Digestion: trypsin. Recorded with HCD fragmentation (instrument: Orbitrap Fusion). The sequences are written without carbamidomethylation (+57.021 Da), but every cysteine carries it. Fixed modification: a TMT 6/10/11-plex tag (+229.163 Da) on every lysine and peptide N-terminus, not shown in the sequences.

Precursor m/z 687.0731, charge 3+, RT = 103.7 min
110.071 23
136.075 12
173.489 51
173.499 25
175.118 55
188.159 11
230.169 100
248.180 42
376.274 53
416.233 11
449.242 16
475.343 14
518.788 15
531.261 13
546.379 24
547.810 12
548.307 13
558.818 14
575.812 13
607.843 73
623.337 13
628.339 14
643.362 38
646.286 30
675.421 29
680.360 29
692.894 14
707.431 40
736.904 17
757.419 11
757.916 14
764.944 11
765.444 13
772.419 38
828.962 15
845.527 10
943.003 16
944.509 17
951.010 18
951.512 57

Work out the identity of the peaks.
376.274 (y1 +K) | 475.343 (y2 +V) | 546.379 (y3 +A) | 675.421 (y4 +E) | 845.527 (y6 +AV) | 607.843 (b6^2) | 643.362 (b7^2 +A) | 692.894 (b8^2 +V) | 757.419 (b9^2 +E) | 136.075 (immonium Y) | 230.169 (intact tag) | 757.916 (b9^2+i)

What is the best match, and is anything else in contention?
TKFYTDAVEAVK (0.99)

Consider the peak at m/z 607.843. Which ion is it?
m/z 607.843 represents b6^2, namely the first 6 residues (TKFYTD), charge 2+.